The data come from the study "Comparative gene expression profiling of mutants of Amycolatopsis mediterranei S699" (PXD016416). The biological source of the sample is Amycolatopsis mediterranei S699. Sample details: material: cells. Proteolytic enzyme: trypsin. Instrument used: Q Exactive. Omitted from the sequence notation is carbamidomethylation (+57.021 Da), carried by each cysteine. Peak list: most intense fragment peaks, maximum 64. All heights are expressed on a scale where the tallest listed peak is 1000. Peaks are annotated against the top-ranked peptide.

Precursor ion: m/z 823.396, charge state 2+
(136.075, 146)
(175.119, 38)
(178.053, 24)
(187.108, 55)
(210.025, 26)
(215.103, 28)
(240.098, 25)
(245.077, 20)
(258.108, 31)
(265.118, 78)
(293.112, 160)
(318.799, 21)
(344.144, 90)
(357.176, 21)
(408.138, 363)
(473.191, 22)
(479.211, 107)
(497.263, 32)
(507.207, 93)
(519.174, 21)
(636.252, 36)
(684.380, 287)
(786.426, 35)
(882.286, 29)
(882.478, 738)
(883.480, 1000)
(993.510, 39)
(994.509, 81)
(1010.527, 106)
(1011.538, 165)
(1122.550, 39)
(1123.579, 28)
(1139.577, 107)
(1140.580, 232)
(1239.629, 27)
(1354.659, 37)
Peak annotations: y1 = 175.119, y7 = 684.380, y9 = 882.478, y10 = 1010.527, y11 = 1139.577, b2 = 293.112, b3 = 408.138, b4 = 507.207, b5 = 636.252, y10-17 = 993.510, y10-17(2+) = 497.263, y11-17 = 1122.550, a2 = 265.118, a4 = 479.211, int DV-28 = 187.108, int DV = 215.103, int EQ-18 = 240.098, int ED = 245.077, int EQ = 258.108, int EDV = 344.144, int VEQ = 357.176, immonium Y = 136.075
Assignment: YEDVEQPTPGAGQVR
Conf.: 0.99
PTMs: none
Formula: C70H108N20O26
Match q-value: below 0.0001
Protein match: NADPH:quinone reductase and related Zn-dependent oxidoreductase (RAM_18880, A0A9R0NX58)
Protein positions: 14-28
Taxon: Amycolatopsis mediterranei
Order taken from the database: Y1-E2, P7-T8, P9-V14